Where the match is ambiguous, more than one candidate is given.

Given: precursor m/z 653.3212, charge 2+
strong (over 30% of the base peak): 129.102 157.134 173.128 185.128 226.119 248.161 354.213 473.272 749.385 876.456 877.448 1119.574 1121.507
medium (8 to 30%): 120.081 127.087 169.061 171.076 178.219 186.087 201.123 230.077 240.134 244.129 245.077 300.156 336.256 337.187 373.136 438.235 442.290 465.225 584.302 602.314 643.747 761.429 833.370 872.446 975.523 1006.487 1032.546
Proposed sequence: ALDEQFEPQKT
Chance of being right: 99%
Formula: C57H88N14O21
Calculated monoisotopic mass: 1304.6248 Da
Matched intensity: 57%
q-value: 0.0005
Protein: 15-hydroxyprostaglandin dehydrogenase [NAD(+)] (HPGD, P15428)
Species: Homo sapiens
Measured neutral mass: 1304.628 Da
Order taken from the database: A1-L2, P8-Q9, K10-T11
Peak annotations: imm(F) = 120.081; a2 = 157.134; b2 = 185.128; PQ internal = 226.119; DE internal = 245.077; y2 = 248.161; b3 = 300.156; PQK internal = 354.213; DEQ internal = 373.136; y4 = 473.272; y5-18 = 584.302; y5 = 602.314; y6 = 749.385; b7 = 833.370; y7 = 877.448; y8 = 1006.487; y9 = 1121.507

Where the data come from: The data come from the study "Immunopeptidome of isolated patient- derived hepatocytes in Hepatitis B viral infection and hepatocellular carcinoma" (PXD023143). The biological source of the sample is Homo sapiens. Experimental condition: extract: HLA-I bound peptides (immunoprecipitation). Sample preparation did not include digestion with a protease. Note that the data were acquired on Orbitrap Fusion Lumos with HCD fragmentation.